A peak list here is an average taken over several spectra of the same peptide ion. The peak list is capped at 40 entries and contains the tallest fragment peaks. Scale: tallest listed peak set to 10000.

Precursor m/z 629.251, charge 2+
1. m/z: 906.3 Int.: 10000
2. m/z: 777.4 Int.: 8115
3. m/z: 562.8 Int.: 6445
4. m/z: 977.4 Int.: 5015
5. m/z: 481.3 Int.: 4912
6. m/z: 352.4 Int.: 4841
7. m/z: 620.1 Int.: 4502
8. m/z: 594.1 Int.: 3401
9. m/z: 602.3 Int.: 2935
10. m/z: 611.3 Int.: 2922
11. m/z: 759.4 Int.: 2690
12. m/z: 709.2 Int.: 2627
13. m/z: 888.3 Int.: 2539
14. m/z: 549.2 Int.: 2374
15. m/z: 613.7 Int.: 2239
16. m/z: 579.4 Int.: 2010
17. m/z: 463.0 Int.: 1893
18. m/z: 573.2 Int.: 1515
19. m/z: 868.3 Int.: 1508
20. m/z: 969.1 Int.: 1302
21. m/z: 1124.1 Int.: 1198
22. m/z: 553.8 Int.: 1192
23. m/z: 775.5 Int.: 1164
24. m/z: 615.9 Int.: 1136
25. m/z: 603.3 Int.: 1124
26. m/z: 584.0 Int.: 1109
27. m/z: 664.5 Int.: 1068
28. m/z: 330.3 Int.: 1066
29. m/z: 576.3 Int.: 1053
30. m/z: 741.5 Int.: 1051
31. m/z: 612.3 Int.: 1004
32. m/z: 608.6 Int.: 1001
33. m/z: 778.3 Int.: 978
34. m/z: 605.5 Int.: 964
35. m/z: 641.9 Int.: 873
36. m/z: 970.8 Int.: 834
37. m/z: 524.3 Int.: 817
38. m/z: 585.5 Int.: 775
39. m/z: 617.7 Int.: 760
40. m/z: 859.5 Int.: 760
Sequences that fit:
1. FQSGEDLEAM[+15.9949]D - 0.99
Explained intensity: 57%
Cleavages seen: 5 of 10
Species: Schizosaccharomyces pombe
Stretches of unproven order: F1-E5, M10-D11
Fragment assignments: 352.4 y3; 481.3 y4; 594.1 y5; 709.2 y6; 549.2 b5; 777.4 b7; 906.3 b8; 977.4 b9; 576.3 y5-H2O; 759.4 b7-H2O; 888.3 b8-H2O; 620.1 parent-H2O++; 778.3 b7 isotope

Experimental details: The sample was prepared from Schizosaccharomyces pombe. Fragmented by CID. The fragment scans are low resolution (about ±0.5 m/z).